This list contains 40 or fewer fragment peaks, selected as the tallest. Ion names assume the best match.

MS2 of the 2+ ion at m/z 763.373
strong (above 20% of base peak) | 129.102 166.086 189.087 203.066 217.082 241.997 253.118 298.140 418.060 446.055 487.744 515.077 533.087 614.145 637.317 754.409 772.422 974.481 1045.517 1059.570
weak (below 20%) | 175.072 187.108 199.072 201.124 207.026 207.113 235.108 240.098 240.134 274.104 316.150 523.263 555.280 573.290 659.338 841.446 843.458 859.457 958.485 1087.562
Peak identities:
166.086  y1 +F
253.118  y2 +S
217.082  b2 +DT
316.150  b3 +V
573.290  b5 +KE
772.422  b7 +KA
859.457  b8 +S
974.481  b9 +D
487.744  b9++
1087.562  b10 +I
637.317  b12++ +AD
235.108  y2-H2O
199.072  b2-H2O
298.140  b3-H2O
555.280  b5-H2O
754.409  b7-H2O
841.446  b8-H2O
189.087  a2
1059.570  a10
175.072  SD-CO internal
201.124  TV internal
203.066  SD internal
274.104  ASD internal
Top hit: DTVKEKASDIADSF
Confidence: 0.99
Not ruled out: nothing close
Modifications: none
Formula: C65H104N16O26
Theoretical neutral mass: 1524.7308 Da
Intensity explained: 52%
Cleavages seen: 9 of 13
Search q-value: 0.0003
From protein: Plant Late Embryo Abundant (LEA) related (lea-1, H2FLL1)
Residues: 545-558
Species: Caenorhabditis elegans
Observed mass: 1524.731 Da

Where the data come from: Source organism: Caenorhabditis elegans. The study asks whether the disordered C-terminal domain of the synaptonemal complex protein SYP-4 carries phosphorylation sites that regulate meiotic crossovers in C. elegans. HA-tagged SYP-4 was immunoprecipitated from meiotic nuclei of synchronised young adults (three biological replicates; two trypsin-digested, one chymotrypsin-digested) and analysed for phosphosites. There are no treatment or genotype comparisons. Experimental condition: strain: syp-4::ha(ie29); gfp::cosa-1(meIs8); genotype: HA-tagged SYP-4, GFP-tagged COSA-1; material: meiotic nuclei from germline; time: young adult (48 hours after L1); medium: peptone-enriched nematode growth medium with E. coli OP50; treatment: bait: anti-HA antibody (SYP-4::HA); extract: anti-HA immunoprecipitation, in-gel digestion. enzyme=chymotrypsin.